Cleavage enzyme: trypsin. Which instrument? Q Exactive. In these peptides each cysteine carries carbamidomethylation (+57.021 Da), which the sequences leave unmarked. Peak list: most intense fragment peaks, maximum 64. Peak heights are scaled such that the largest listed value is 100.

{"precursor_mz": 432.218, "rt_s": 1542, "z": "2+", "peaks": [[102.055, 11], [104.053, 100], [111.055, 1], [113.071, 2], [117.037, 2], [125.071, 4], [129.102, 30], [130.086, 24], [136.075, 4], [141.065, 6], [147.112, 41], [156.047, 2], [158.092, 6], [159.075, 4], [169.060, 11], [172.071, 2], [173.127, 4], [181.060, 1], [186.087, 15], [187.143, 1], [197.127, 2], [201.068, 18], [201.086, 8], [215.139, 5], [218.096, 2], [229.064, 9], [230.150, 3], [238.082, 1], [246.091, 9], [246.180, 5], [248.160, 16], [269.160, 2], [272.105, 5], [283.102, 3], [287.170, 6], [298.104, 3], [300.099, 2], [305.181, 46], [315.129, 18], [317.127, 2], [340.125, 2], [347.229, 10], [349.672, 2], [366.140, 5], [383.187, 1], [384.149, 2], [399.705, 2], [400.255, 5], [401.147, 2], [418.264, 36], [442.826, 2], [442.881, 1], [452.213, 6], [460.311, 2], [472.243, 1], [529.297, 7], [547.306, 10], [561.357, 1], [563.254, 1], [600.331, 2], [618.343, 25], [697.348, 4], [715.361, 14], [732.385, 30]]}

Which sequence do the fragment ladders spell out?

The precursor sits at m/z 432.218 with charge 2+, so the neutral mass is 862.421 Da.

y fragments, read from the C-terminus, starting with one water and one proton (19.018):
y1 147.112: +128.094 = K
y2 248.160: +101.048 = T
y3 305.181: +57.021 = G
y4 418.264: +113.083 = L/I
y5 547.306: +129.042 = E
y6 618.343: +71.037 = A
y7 732.385: +114.042 = N
What remains between the final y ion and the whole peptide (MH+)? 131.04 = M

b ions in order from the N-terminus, measured from a proton (1.007):
b2 246.091: +245.084 = a mass that would fit M + N
b3 317.127: +71.036 = A

The matched sequence, MNAEIGTK, has a theoretical mass of 862.422 Da. The mass differences alone cannot distinguish L from I.

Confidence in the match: near certain, 99%
Peak labels:
imm(E): 102.055
imm(M): 104.053
y1-18: 129.102
y1-17: 130.086
internal GT-18: 141.065
y1: 147.112
internal NA-28: 158.092
internal GT: 159.075
internal NA: 186.087
internal AE: 201.086
a2: 218.096
b2-17: 229.064
y2-18: 230.150
b2: 246.091
y2: 248.160
y3-18: 287.170
b3-17: 300.099
y3: 305.181
internal NAE: 315.129
b3: 317.127
y4-18: 400.255
y4: 418.264
y5-18: 529.297
y5: 547.306
y6-18: 600.331
y6: 618.343
y7-17: 715.361
y7: 732.385